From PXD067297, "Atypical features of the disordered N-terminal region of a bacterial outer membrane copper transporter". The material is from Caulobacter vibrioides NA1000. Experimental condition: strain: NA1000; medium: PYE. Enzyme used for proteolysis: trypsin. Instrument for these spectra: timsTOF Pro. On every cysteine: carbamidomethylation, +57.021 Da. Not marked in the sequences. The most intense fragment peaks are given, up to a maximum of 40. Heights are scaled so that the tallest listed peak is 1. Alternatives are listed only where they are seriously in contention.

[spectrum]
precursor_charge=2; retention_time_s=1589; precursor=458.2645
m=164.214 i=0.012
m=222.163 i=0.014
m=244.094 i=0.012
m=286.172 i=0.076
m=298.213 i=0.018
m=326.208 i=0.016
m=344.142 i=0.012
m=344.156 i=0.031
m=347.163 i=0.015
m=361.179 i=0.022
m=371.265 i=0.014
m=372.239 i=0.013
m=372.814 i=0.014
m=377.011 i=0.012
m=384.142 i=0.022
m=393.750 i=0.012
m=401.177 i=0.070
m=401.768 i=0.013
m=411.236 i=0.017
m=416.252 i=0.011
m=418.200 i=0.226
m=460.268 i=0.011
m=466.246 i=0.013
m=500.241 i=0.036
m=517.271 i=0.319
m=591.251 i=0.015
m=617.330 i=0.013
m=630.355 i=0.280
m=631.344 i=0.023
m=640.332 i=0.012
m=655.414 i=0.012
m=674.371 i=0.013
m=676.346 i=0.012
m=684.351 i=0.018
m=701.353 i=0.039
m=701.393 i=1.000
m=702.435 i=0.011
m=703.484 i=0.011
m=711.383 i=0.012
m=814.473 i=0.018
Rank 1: TLALVGGER
Estimated probability: 0.99
PTMs: none; Monoisotopic mass: 914.5185 Da; Protein: Glycosyl transferase family protein (CCNA_00502, A0A0H3C700); Residues: 121-129; Specificity: one end was not made by the enzyme
Assigned peaks:
361.179,y3
418.200,y4
517.271,y5
630.355,y6
701.393,y7
814.473,y8
286.172,b3
344.156,y3-17
401.177,y4-17
500.241,y5-17
684.351,y7-17
298.213,int. LAL